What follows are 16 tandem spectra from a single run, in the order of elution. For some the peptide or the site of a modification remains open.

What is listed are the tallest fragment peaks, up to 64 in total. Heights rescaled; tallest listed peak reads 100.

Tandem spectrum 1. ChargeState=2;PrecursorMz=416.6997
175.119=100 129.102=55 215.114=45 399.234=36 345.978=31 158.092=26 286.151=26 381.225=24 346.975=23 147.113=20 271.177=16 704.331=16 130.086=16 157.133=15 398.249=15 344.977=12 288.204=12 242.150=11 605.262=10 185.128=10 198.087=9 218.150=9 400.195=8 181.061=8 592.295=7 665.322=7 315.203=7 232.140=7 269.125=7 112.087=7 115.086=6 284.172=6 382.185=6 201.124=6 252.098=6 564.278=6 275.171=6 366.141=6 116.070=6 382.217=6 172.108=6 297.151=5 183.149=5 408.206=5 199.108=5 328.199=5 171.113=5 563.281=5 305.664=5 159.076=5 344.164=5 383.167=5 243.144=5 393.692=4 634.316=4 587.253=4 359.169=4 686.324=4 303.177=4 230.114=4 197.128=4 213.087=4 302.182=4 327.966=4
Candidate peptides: no peptide assigned

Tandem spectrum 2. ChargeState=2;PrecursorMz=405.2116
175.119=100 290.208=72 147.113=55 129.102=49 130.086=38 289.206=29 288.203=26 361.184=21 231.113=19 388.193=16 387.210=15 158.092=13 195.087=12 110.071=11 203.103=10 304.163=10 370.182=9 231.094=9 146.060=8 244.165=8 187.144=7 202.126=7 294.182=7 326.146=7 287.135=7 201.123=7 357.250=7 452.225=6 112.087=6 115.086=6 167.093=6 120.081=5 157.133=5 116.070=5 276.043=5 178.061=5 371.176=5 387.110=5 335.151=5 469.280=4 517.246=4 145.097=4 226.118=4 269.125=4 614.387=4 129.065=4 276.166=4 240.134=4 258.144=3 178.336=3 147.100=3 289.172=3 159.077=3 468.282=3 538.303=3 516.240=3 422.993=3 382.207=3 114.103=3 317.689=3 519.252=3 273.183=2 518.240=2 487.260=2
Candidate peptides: no reliable match

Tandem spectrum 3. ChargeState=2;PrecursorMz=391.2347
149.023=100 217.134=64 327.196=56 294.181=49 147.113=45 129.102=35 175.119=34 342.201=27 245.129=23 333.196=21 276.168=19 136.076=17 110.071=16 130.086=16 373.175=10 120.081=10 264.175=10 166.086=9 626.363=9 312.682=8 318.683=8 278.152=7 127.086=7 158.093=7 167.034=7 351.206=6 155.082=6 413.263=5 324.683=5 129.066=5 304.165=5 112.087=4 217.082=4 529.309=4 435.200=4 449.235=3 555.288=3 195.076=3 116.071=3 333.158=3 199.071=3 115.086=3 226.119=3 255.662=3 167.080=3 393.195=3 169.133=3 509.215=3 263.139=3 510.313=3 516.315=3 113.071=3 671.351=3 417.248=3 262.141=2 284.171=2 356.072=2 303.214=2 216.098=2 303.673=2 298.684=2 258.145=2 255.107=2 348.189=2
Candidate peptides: unknown

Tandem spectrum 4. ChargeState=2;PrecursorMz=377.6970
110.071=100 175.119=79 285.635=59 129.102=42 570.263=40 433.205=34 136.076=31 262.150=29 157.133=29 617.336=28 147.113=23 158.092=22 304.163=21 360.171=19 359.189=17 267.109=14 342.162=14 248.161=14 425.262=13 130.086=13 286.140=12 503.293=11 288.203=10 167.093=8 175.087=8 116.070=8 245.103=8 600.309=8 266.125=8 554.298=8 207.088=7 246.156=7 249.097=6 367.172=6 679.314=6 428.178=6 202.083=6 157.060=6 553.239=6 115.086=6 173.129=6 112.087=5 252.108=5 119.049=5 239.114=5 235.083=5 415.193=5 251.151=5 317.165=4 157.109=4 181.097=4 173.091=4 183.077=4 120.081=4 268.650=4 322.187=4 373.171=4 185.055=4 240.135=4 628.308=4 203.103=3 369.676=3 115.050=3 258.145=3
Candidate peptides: unidentified

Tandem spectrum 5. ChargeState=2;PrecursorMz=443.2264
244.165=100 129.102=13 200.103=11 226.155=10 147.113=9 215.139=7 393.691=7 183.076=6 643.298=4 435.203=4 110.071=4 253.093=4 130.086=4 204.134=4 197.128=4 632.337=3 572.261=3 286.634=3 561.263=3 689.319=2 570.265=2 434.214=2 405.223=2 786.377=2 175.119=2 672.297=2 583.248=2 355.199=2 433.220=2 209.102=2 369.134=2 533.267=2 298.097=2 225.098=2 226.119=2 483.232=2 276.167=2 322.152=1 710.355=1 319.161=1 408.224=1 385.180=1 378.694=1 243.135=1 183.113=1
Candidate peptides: unassigned

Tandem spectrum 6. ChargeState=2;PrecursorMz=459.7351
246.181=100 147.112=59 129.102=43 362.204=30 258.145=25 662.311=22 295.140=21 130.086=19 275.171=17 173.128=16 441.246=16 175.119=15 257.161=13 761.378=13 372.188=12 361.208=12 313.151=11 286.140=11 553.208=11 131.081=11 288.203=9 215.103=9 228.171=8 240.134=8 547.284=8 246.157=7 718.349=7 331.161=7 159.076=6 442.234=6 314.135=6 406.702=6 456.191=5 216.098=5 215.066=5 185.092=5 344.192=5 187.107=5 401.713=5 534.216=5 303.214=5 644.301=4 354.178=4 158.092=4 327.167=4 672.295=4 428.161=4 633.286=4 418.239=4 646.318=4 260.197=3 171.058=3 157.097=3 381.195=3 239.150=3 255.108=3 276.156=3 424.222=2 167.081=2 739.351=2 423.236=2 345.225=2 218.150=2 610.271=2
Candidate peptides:
1. KQDTEAAR | 55%
2. none of these | 45%
Marked peaks: 662.31 is y6, 175.12 is y1, 257.16 is b2, 372.19 is b3, 240.13 is b2-NH3, 547.28 is y5, 246.16 is y2, 344.19 is a3, 644.30 is y6-H2O, 354.18 is b3-H2O, 158.09 is y1-NH3, 239.15 is b2-H2O

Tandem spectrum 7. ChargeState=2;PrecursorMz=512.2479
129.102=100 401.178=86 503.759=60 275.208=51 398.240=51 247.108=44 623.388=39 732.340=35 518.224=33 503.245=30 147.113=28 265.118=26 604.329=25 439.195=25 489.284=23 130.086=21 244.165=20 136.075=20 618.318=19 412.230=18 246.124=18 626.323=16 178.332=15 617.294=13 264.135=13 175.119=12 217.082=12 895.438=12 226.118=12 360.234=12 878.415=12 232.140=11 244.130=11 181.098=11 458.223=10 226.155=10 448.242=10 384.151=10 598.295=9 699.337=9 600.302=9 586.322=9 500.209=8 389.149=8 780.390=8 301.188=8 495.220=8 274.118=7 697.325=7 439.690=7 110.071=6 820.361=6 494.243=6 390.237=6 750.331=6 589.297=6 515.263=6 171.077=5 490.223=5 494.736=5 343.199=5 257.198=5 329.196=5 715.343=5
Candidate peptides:
1. QYNEEGRK | 85%
2. none of these | 15%
Marked peaks: 129.10 is y1-H2O, 503.25 is precursor-H2O++, 147.11 is y1, 439.20 is b7++, 489.28 is y4, 130.09 is y1-NH3, 136.08 is Imm-Y, 618.32 is y5, 264.14 is a2, 895.44 is y7, 360.23 is y3, 878.42 is y7-NH3, 600.30 is y5-H2O, 389.15 is b3-NH3, 274.12 is b2-H2O, 715.34 is y6-NH3
Probably co-isolated: REDPKPGPK (2+, m/z 512.28): 244.17 is y2, 301.19 is y3, 398.24 is y4, 401.18 is b3, 623.39 is y6, 626.32 is b5

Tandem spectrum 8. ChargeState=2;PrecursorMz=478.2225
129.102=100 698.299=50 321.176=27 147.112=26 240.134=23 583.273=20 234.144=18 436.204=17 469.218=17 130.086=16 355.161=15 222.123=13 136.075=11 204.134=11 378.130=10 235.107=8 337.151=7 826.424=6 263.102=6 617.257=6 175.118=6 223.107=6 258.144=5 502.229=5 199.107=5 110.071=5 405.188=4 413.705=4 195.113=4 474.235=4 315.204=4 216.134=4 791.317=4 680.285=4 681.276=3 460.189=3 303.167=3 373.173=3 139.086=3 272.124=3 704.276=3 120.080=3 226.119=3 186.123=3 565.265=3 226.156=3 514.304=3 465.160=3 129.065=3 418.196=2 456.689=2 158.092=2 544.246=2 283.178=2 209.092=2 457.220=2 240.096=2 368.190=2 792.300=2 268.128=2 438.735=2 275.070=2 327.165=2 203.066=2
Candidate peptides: not identified

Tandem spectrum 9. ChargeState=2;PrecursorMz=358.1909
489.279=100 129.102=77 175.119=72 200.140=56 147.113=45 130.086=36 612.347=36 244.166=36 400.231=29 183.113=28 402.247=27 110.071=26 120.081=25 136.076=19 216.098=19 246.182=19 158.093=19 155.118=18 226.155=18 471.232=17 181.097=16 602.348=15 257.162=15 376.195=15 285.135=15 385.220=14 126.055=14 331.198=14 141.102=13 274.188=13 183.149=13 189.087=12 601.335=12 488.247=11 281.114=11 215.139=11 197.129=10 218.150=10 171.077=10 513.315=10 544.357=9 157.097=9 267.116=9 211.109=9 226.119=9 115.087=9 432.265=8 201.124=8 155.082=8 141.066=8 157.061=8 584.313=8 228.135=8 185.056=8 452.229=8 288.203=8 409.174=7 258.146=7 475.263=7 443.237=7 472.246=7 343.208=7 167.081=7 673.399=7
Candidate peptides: none found

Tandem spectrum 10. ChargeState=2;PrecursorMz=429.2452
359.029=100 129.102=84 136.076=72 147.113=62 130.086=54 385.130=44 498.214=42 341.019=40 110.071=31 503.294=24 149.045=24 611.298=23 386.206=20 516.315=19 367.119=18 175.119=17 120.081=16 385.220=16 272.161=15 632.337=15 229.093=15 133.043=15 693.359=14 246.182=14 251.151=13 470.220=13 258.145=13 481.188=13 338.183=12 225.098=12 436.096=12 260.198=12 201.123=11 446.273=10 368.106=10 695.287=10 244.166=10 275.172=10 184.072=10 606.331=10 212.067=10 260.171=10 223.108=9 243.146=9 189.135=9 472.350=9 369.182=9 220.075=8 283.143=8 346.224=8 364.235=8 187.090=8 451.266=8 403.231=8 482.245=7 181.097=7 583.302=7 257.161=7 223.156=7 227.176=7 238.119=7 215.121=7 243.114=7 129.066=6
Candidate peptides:
1. NNLIQQK | 95%
Marked peaks: 129.10 is y1-H2O, 147.11 is y1, 130.09 is y1-NH3, 386.21 is y3-NH3, 516.32 is y4, 385.22 is y3-H2O, 229.09 is b2, 258.15 is y2-NH3, 275.17 is y2, 212.07 is b2-NH3, 403.23 is y3, 257.16 is y2-H2O

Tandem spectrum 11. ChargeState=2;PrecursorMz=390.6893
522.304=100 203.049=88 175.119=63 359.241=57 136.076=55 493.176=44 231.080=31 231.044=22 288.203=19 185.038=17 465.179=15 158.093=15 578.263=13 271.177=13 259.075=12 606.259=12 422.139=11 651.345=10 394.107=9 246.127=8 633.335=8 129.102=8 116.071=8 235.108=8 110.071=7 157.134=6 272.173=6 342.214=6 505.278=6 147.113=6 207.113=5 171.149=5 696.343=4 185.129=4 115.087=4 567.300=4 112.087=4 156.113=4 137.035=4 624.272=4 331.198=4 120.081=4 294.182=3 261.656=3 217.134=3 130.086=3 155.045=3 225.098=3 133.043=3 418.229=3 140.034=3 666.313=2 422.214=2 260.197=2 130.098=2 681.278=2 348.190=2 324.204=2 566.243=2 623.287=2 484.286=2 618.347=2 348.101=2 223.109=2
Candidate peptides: no confident match

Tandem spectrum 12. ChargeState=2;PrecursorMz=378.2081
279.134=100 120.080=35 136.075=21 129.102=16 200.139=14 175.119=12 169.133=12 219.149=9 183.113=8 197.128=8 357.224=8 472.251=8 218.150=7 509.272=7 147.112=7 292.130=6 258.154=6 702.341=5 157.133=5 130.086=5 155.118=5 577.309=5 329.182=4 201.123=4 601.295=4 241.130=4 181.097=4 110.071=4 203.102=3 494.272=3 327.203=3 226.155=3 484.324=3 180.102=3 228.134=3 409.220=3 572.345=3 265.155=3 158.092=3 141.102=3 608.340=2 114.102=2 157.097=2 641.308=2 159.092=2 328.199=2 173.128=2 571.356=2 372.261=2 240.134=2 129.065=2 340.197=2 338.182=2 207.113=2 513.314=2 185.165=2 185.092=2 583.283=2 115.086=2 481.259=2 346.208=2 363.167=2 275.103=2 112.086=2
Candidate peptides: unknown

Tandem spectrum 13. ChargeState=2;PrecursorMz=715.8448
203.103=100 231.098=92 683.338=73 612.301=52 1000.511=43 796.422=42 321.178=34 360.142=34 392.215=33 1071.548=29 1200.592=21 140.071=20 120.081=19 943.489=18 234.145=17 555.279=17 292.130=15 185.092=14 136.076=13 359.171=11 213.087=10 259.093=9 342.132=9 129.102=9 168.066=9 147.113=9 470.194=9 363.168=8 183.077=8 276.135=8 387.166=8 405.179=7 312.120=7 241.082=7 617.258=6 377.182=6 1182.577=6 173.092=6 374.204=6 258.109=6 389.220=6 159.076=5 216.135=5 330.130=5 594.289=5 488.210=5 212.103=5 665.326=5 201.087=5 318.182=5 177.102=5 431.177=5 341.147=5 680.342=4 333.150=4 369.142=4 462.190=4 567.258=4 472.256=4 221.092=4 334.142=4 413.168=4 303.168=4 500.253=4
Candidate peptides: no peptide assigned

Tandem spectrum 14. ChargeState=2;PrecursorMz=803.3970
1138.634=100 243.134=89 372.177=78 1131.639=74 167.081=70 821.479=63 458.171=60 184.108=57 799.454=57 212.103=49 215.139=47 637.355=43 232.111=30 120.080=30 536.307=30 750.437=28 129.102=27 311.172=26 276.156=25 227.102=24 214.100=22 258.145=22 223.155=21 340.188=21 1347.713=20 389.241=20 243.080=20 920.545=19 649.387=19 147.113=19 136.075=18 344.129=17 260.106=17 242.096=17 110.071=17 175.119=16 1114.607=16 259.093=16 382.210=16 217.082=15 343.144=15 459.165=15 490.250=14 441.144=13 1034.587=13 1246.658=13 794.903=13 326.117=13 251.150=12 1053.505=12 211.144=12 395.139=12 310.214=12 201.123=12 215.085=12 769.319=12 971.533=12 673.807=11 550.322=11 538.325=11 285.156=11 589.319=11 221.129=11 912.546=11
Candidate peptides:
1. [Gln->pyro-Glu]-QM[Oxidation]TDPNVALTFLEK | 99%
Marked peaks: 1131.64 is y10, 821.48 is y7, 637.36 is y5, 120.08 is Imm-F, 536.31 is y4, 750.44 is y6, 129.10 is y1-H2O, 311.17 is int(PNV), 276.16 is y2, 258.15 is y2-H2O, 1347.71 is y12, 389.24 is y3, 920.55 is y8, 147.11 is y1, 1114.61 is y10-NH3, 382.21 is int(PNVA), 1034.59 is y9, 1246.66 is y11, 285.16 is int(NVA)

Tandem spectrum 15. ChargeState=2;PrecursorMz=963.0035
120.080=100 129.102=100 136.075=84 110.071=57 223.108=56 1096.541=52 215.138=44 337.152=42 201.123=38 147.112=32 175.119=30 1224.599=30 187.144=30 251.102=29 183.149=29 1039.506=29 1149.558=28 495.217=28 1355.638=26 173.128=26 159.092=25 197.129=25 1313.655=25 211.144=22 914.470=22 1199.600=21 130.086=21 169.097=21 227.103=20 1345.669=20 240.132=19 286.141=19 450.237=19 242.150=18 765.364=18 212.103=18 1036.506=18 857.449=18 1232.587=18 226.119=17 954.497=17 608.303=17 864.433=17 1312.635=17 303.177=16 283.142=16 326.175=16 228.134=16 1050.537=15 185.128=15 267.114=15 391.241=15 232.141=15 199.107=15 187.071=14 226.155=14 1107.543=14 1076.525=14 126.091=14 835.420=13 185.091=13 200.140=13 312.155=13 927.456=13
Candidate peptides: none found

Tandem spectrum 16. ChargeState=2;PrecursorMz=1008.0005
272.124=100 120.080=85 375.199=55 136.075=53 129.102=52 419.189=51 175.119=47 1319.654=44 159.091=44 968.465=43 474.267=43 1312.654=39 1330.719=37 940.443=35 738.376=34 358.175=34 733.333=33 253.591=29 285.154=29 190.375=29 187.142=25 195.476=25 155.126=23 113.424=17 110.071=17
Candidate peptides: no confident match

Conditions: Biological source: Homo sapiens. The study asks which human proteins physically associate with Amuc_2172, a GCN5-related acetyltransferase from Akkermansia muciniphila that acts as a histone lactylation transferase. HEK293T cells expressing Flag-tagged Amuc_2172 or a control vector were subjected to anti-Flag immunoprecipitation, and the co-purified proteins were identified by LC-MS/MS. Conditions of this sample: strain: HEK293T; material: cells; genotype: overexpression of Flag-tagged Amuc_2172; treatment: bait: Flag-Amuc_2172; extract: anti-Flag immunoprecipitation. Peptides were generated by digestion with trypsin. Acquired on Orbitrap Fusion Lumos with HCD.